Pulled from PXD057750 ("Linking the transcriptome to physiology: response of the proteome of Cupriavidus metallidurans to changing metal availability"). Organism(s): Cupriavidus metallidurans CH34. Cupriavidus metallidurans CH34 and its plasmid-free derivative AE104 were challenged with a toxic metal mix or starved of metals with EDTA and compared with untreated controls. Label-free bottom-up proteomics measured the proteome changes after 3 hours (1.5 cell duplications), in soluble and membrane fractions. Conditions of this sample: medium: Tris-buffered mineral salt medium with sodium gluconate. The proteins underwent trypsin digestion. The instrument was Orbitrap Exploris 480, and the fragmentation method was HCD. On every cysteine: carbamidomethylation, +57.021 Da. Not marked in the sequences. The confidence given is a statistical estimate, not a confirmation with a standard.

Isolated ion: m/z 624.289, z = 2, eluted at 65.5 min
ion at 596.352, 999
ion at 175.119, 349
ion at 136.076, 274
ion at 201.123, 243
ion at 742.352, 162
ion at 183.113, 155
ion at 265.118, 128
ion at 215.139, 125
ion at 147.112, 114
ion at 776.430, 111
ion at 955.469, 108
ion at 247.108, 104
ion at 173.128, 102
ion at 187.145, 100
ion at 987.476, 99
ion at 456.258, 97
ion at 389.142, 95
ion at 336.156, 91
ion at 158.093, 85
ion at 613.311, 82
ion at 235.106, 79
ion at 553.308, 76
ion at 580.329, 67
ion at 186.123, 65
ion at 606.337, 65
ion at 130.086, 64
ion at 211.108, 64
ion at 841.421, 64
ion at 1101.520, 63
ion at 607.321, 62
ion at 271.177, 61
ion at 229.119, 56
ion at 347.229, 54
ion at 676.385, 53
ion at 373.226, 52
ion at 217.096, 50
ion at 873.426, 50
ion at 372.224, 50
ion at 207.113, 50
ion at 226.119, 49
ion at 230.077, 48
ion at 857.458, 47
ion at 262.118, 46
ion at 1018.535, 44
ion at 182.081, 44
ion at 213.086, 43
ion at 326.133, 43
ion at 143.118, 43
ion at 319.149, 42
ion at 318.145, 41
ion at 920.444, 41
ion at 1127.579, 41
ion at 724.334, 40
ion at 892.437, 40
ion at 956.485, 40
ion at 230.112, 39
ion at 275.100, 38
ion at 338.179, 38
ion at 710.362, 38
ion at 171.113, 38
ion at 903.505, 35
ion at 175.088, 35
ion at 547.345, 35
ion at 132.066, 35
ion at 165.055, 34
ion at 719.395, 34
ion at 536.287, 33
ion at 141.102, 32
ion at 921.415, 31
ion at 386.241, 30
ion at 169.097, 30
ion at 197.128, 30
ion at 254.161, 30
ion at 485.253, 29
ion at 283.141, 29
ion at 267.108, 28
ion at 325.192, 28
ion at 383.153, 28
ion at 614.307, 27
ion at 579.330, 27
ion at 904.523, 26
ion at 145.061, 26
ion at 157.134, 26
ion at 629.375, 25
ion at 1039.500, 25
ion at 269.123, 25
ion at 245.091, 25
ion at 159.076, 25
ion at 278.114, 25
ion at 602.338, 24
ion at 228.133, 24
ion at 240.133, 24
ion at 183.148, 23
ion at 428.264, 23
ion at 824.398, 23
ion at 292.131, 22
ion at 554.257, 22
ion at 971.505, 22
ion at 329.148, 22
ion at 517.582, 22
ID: EYNVEQFYR
Reliability: very strong, 99%
PTMs: none
Molecular formula: C57H78N14O18
Calculated mass: 1246.5619 Da
Matched intensity: 22%
Bond coverage: 7 of 8
Species: Cupriavidus metallidurans
Neutral mass: 1246.563 Da
Fragment ions:
Imm-Y 136.076
y(1)-NH3+ 158.093
y(1)+ 175.119
a(2)+ 265.118
b(2)-H2O+ 275.100
y(2)+ 338.179
b(3)-H2O+ 389.142
y(3)+ 485.253
y(4)+ 613.311
y(5)-H2O+ 724.334
y(5)+ 742.352
y(6)-NH3+ 824.398
y(6)+ 841.421
y(7)+ 955.469